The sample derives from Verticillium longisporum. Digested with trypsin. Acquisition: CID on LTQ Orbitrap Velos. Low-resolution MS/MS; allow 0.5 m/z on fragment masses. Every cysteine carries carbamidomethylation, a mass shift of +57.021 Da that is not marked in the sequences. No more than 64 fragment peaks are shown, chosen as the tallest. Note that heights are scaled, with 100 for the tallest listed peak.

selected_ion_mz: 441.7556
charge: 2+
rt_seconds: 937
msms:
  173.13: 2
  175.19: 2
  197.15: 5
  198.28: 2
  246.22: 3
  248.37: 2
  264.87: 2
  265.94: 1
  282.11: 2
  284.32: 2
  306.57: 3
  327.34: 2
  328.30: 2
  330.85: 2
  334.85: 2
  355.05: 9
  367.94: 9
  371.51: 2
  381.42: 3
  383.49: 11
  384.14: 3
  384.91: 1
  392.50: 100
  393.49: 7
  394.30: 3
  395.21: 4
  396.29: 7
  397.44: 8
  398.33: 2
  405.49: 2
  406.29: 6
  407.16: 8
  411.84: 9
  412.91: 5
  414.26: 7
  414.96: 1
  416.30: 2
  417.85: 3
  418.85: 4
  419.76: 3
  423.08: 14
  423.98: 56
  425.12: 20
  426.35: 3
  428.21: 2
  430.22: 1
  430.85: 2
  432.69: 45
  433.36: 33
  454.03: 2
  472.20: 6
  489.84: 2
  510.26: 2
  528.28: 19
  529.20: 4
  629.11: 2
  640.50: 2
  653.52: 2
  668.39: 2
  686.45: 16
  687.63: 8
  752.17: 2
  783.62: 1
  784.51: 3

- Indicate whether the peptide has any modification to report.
  No modifications to list.

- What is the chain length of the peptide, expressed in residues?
  It has 9 residues.

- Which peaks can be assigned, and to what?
  246.22: y2+ +VK, 528.28: y5+ +PGQ, 686.45: y7+ +GT, 392.50: y8++ +P, 197.15: b2+ +VP, 355.05: b4+ +GT, 414.26: y4-NH3+, 668.39: y7-H2O+, 383.49: y8-H2O++, 432.69: prec-H2O++, 529.20: y5+ iso1, 687.63: y7+ iso1

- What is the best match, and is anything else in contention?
    VPGTPGQVK - 99%

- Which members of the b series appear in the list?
  b2 and b4.